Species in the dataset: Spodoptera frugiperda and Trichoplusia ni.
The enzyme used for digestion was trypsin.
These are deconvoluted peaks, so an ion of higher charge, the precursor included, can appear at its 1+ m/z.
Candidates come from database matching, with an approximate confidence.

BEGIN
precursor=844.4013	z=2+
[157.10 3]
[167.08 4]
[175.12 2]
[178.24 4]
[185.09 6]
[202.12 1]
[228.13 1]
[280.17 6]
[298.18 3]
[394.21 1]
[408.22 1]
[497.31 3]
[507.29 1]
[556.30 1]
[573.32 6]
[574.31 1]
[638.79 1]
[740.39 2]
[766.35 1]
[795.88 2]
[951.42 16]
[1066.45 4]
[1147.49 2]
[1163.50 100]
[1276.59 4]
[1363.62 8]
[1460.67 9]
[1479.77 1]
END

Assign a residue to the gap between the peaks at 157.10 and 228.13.
Delta = 71.03; match: alanine (A) (residue mass 71.04).

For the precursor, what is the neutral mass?
The neutral mass is 1686.788 Da, from (m/z − 1.00728) × 2.

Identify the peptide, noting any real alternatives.
1. VGAPSLPDSC(+57.02)MPLGMR, very strong

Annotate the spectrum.
1163.50 → y(10)
951.42 → y(8)
1460.67 → y(13)
1363.62 → y(12)
573.32 → y(5)
185.09 → int(PS)
280.17 → int(PSL-18)
167.08 → int(PS-18)
1066.45 → y(9)
1276.59 → y(11)
298.18 → int(PSL)
157.10 → b(2)
175.12 → y(1)
638.79 → y(11)^2
394.21 → b(5)-18
228.13 → b(3)
507.29 → b(6)-18
556.30 → y(5)-17
766.35 → y(14)^2

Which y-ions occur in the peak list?
y1, y5, y8, y9, y10, y11, y12, y13 and y14.